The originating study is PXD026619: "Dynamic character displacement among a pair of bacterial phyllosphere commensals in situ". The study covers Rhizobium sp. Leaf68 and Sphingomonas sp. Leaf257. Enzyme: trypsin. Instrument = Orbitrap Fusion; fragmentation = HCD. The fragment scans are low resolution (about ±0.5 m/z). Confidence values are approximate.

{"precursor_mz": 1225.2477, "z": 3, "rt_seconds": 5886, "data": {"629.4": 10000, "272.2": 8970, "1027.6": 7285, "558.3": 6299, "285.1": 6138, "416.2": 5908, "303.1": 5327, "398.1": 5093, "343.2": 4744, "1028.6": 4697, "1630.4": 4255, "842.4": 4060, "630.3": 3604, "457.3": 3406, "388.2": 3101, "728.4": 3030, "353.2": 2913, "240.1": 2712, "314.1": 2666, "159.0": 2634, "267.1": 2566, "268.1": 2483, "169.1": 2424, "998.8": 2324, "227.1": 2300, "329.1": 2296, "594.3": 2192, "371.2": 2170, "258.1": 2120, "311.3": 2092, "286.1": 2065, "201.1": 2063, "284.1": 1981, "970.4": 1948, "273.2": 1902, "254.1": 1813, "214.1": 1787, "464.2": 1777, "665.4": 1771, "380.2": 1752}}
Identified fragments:
y3 +APR 343.2
y4 +N 457.3
y5 +T 558.3
y6 +A 629.4
y7 +V 728.4
y8 +N 842.4
y9 +Q 970.4
y10 +G 1027.6
y18^2 998.8
b2 +SA 159.0
b4 +IG 329.1
b5 +S 416.2
b4-H2O 311.3
b5-H2O 398.1
b7-H2O 594.3
b8-H2O 665.4
a5 388.2
b3-H2O or y2-H2O 254.1
y2 or b3 272.2
y6+i 630.3
y10+i 1028.6
Call: SAIGSPVATIQMEDYDKC[Carbamidomethyl]DAIFSFGQNVATNAPR
Match probability: 90%
PTMs: carbamidomethylation on C18
Calculated monoisotopic mass: 3672.7188 Da
Precursor error: +0.7 ppm
Share of listed intensity explained: 63%
Cleavages seen: 12 of 33